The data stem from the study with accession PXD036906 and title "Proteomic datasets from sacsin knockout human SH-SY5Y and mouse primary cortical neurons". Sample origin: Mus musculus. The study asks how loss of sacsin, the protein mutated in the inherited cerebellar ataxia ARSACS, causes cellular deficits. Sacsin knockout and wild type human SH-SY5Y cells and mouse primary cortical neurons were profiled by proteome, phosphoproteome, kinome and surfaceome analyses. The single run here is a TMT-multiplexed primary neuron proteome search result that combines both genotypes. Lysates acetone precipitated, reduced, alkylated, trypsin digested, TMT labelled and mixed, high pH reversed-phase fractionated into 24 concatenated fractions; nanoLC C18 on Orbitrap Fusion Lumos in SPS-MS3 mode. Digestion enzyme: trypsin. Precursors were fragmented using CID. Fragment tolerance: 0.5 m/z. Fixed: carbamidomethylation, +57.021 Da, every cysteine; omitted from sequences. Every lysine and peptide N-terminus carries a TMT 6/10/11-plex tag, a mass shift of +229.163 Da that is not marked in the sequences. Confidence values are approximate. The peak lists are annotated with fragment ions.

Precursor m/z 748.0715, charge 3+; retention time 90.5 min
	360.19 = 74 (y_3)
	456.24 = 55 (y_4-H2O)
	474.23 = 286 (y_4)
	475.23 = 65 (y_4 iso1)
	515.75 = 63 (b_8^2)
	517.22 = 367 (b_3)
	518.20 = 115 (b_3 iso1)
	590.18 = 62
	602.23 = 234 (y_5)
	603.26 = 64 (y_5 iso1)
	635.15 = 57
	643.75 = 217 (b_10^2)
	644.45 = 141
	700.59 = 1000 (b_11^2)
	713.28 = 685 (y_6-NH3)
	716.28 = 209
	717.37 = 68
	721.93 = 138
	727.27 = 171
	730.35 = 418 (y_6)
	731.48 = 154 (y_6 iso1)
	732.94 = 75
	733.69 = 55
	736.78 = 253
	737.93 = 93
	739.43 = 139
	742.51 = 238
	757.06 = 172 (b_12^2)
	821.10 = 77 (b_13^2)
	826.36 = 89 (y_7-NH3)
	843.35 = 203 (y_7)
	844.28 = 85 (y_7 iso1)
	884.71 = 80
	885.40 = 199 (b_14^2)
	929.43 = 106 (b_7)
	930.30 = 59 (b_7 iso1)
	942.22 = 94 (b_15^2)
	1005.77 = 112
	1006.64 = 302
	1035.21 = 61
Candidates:
#1 STVPESVTQQILQQNQGR, probability 0.90
PTMs: only the fixed ones
Chemical formula: C91[13C]4H161N28[15N]O33
Calculated mass: 2241.1916 Da
Precursor mass error: +0.5 ppm
Explained intensity: 68%
Backbone bonds with an ion: 9 of 17
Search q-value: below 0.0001
Protein: Active regulator of SIRT1 (Rps19bp1, Q8C6B9)
Protein positions: 86-103
Species: Mus musculus
Stretches of unproven order: S1-V3, P4-V7, Q16-R18